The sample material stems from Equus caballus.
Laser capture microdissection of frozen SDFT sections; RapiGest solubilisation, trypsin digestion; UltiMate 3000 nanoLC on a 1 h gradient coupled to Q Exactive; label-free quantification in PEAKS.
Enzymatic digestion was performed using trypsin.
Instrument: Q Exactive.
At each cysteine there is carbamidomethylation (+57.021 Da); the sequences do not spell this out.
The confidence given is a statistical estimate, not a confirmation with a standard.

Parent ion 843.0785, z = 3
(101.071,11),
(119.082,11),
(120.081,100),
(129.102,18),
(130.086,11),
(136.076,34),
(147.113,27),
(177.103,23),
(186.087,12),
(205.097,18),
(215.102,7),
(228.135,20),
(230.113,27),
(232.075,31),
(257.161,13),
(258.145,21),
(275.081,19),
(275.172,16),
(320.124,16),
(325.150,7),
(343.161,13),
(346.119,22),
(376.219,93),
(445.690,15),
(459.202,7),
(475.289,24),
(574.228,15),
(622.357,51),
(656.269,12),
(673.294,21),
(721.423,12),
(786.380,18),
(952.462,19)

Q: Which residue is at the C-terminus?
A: It is lysine (K).

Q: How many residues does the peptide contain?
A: 23 residues in total.

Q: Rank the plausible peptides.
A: ACNLDVILGFDGSSDQNVFVTQK
Match confidence: confident, 99%

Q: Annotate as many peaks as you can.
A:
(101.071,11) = Imm-Q,
(119.082,11) = none,
(120.081,100) = Imm-F,
(129.102,18) = y(1)-18,
(130.086,11) = y(1)-17,
(136.076,34) = none,
(147.113,27) = y(1),
(177.103,23) = int(GF-28),
(186.087,12) = none,
(205.097,18) = int(GF),
(215.102,7) = int(DV),
(228.135,20) = int(NL),
(230.113,27) = int(TQ),
(232.075,31) = b(2),
(257.161,13) = y(2)-18,
(258.145,21) = y(2)-17,
(275.081,19) = int(CN),
(275.172,16) = y(2),
(320.124,16) = int(GFD),
(325.150,7) = none,
(343.161,13) = int(NLD),
(346.119,22) = b(3),
(376.219,93) = y(3),
(445.690,15) = none,
(459.202,7) = b(4),
(475.289,24) = y(4),
(574.228,15) = b(5),
(622.357,51) = y(5),
(656.269,12) = b(6)-17,
(673.294,21) = b(6),
(721.423,12) = y(6),
(786.380,18) = b(7),
(952.462,19) = none